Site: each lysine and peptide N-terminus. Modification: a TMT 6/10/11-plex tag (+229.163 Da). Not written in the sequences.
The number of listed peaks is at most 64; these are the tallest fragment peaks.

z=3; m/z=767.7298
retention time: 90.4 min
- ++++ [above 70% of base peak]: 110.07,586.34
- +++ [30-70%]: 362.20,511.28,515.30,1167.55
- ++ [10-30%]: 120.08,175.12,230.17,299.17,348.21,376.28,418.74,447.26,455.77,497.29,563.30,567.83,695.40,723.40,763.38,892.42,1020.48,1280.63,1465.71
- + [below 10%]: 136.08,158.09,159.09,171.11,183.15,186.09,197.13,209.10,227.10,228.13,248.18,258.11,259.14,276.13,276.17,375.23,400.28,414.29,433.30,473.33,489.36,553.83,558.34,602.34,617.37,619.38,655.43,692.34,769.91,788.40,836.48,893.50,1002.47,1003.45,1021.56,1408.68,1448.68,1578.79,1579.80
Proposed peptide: GLDAHLGQIFQEAEGMVTR (prob. 99%)
Elemental formula: C97[13C]4H162N27[15N]O31S
Mass error: -4.8 ppm
Bond coverage: 16 of 18
Taxon: Equus caballus
Order not shown by the fragments: G1-L2, G15-M16
Identified fragments: [(110.07, "imm. H"), (586.34, "b(4)"), (362.20, "b(5)++"), (515.30, "b(3)"), (1167.55, "y(10)"), (511.28, "b(8)++"), (723.40, "b(5)"), (230.17, "cleaved tag"), (447.26, "b(7)++"), (120.08, "imm. F"), (1020.48, "y(9)"), (563.30, "y(5)"), (763.38, "y(7)"), (1465.71, "y(13)"), (497.29, "b(3)-H2O"), (175.12, "y(1)"), (892.42, "y(8)"), (418.74, "b(6)++"), (1280.63, "y(11)"), (299.17, "int. LGQ"), (695.40, "a(5)"), (567.83, "b(9)++"), (692.34, "y(6)"), (1003.45, "y(9)-NH3"), (209.10, "int. AH"), (186.09, "int. GQ"), (1021.56, "b(8)"), (1579.80, "y(14) iso1"), (1408.68, "y(12)"), (259.14, "y(2)-NH3"), (276.13, "int. FQ"), (258.11, "int. QE"), (893.50, "b(7)"), (400.28, "b(2)"), (836.48, "b(6)"), (375.23, "y(3)"), (276.17, "y(2)"), (1578.79, "y(14)"), (1002.47, "y(9)-H2O"), (171.11, "int. LG"), (1448.68, "y(13)-NH3"), (558.34, "a(4)"), (158.09, "y(1)-NH3"), (769.91, "b(12)++")]

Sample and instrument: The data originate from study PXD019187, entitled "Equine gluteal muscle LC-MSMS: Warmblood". Organism: Equus caballus. Experimental condition: strain: Warmblood; material: gluteus medius muscle; mixed groups: myofibrillar myopathy and control horses in one TMT10 set; extract: RIPA buffer protein extract, tryptic peptides. The protease here was trypsin. Analysis was carried out on Q Exactive HF.